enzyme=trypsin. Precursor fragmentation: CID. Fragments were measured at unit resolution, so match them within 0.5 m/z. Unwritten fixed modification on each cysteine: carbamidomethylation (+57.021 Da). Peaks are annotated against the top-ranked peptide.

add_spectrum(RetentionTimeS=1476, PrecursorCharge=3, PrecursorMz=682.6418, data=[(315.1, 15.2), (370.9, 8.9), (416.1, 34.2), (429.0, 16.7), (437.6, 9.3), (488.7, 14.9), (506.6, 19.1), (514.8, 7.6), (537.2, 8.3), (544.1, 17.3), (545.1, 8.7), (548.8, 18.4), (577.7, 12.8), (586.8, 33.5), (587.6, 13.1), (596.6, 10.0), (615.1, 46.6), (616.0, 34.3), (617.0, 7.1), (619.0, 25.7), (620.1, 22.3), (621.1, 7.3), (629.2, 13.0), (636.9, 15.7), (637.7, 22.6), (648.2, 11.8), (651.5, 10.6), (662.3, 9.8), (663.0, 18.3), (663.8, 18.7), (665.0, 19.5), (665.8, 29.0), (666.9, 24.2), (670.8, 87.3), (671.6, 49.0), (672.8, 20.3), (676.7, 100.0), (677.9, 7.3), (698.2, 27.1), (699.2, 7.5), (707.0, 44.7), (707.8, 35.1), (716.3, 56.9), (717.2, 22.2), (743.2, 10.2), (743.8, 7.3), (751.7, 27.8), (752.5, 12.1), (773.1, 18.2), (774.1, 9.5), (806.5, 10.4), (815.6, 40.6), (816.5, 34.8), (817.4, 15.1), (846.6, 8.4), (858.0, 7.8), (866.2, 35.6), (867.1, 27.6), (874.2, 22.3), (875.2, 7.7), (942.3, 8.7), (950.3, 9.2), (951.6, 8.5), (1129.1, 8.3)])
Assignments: 315.1 [y3] | 416.1 [y4] | 437.6 [y9^2+] | 514.8 [y11-H2O^2+] | 544.1 [y5] | 577.7 [b11-H2O^2+] | 586.8 [b11^2+] | 615.1 [y6] | 676.7 [prec-H2O^3+] | 716.3 [b14^2+] | 751.7 [b15^2+] | 773.1 [y8] | 774.1 [y8 13C] | 815.6 [b16^2+] | 866.2 [b17^2+] | 874.2 [y9] | 875.2 [y9 13C] | 950.3 [b19^2+]
Proposed peptide: GGEHEM(+15.99)EVDTATSAAQTPAK, probable, 90%
Calculated monoisotopic mass: 2044.9008 Da; Mass error: +1.4 ppm; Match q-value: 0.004; Observed mass: 2044.904 Da; Residues the ladder does not order: G1-A11, S13-A14, P18-A19